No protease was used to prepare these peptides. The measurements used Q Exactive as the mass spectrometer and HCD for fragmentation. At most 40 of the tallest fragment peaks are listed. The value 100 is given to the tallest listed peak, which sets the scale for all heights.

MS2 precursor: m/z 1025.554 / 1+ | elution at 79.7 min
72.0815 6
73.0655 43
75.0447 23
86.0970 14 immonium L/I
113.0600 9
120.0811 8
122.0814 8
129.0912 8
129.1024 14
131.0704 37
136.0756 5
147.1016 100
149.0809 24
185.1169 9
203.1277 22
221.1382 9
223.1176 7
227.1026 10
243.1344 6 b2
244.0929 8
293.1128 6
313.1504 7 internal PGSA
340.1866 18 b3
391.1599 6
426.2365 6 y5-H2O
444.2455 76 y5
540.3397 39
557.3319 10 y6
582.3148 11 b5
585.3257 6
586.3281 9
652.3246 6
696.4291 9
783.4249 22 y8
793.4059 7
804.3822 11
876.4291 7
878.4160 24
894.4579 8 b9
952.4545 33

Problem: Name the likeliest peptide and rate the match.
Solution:
1. LEPELPGSAL - 99%